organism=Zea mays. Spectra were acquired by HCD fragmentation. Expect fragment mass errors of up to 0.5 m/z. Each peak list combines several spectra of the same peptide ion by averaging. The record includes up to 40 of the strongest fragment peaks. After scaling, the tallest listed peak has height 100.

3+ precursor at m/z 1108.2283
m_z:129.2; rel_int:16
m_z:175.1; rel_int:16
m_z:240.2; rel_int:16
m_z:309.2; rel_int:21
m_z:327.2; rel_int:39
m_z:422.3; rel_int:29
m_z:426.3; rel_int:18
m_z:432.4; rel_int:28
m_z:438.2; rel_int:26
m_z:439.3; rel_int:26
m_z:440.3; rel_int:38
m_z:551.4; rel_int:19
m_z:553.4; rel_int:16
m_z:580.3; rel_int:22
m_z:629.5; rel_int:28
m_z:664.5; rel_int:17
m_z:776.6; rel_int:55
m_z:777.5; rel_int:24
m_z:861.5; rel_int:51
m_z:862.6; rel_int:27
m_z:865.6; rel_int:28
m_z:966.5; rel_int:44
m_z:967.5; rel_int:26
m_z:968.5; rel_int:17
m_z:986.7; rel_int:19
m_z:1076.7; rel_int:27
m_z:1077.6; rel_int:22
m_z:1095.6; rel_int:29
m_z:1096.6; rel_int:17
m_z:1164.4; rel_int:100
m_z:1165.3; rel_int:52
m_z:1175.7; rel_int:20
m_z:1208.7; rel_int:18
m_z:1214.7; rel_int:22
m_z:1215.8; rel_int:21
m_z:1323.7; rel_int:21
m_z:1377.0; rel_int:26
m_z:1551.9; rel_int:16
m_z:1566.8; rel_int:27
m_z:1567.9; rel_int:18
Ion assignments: b6 776.6; y9 966.5; y3-H2O 327.2; y10 1095.6; y4 432.4; b5 629.5; y8 865.6; y15 1566.8; y9 M+1 967.5; b6 M+1 777.5; b10 1214.7; b10 M+1 1215.8; y12 1323.7; b8 986.7; y11 1208.7; y15 M+1 1567.9; y10 M+1 1096.6; y1 175.1
Candidates, best first:
- LRVFIFPILDAAGGSGAAGGEDLETGNFDSGLR (confidence 90%)
Monoisotopic mass: 3321.6630 Da
Share of listed intensity explained: 44%
Bond coverage: 12 of 32
Order taken from the database: L1-I5, P7-I8, L9-D10, A11-A18, G19-E21, G26-D29, S30-L32